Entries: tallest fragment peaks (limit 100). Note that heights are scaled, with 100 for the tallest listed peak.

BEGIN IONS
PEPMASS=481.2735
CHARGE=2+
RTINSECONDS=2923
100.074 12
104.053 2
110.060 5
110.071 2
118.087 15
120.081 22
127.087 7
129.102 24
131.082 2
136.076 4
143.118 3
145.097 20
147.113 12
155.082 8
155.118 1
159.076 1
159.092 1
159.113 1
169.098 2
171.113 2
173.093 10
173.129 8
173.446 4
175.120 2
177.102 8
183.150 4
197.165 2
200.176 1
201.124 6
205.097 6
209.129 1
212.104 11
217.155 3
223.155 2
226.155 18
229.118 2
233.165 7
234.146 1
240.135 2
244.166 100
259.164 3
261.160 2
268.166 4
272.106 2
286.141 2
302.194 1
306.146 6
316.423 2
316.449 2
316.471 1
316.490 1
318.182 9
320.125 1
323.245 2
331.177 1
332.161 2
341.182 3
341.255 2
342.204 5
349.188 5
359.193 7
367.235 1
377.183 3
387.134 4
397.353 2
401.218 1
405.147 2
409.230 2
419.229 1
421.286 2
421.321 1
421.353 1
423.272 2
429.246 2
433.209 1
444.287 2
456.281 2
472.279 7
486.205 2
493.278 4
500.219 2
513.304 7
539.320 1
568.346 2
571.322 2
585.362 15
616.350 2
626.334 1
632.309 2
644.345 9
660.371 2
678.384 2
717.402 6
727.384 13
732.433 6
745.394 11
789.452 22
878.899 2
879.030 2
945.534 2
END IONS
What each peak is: 147.11 y1 +K; 244.17 y2 +P; 359.19 y3 +D; 472.28 y4 +I; 585.36 y5 +I; 732.43 y6 +F; 789.45 y7 +G; 173.09 b2 +AT; 377.18 b4 +GF; 129.10 y1-H2O; 226.16 y2-H2O; 341.18 y3-H2O; 155.08 b2-H2O; 212.10 b3-H2O; 145.10 a2; 349.19 a4; 131.08 internal TG-CO; 159.08 internal TG; 177.10 internal GF-CO; 201.12 internal ID-CO; 205.10 internal GF; 229.12 internal ID; 233.17 internal FI-CO; 261.16 internal FI; 306.15 internal TGF; 318.18 internal GFI; 342.20 internal IID; 419.23 internal TGFI; 120.08 imm F
Rank 1: ATGFIIDPK (confidence 0.99)
Modifications: none; Formula: C45H72N10O13; Calculated mass: 960.5280 Da; Error: +4.6 ppm; Cleavages seen: 7 of 8; Organism: Homo sapiens; Precursor neutral mass: 960.532 Da

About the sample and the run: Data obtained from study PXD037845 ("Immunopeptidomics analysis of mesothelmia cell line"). Sample: Homo sapiens. The peptides were measured without protease digestion. The peptides were measured on Orbitrap Fusion.